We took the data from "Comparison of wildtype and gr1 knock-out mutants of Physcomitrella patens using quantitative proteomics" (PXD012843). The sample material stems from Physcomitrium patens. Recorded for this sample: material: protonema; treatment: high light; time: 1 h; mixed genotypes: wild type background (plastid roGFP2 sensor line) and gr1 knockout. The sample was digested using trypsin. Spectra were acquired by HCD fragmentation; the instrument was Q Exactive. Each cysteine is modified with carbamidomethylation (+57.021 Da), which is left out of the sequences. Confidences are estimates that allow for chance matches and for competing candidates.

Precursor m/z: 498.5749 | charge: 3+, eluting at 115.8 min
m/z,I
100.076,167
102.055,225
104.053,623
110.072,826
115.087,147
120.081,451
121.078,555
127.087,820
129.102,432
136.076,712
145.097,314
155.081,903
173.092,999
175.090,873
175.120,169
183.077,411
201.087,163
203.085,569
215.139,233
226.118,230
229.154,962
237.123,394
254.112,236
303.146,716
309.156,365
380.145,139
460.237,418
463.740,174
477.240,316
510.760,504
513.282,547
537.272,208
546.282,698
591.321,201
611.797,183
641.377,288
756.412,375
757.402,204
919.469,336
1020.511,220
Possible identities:
  EAAMATYDKPIHF	99%
Modifications: none; Chemical formula: C68H100N16O20S; Precursor mass error: +0.5 ppm; Explained intensity: 60%; Bonds covered: 8 of 12; From protein: Dihydrolipoyl dehydrogenase (LOC112294508, A9SNH9); Protein positions: 491-503; Organism: Physcomitrium patens; Observed mass: 1492.703 Da; Residues whose order the peaks leave open: E1-A2, Y7-D8, P10-I11, H12-F13
Identified fragments:
* 102.055 = a1
* 104.053 = M immonium
* 110.072 = H immonium
* 120.081 = F immonium
* 136.076 = Y immonium
* 173.092 = a2
* 175.090 = AM-28 internal
* 183.077 = b2-18
* 201.087 = b2
* 203.085 = AM internal
* 254.112 = b3-18
* 303.146 = y2
* 380.145 = TYD internal
* 460.237 = y7^2
* 510.760 = y8^2
* 513.282 = y4
* 537.272 = y9-18^2
* 546.282 = y9^2
* 611.797 = y10^2
* 641.377 = y5
* 919.469 = y7
* 1020.511 = y8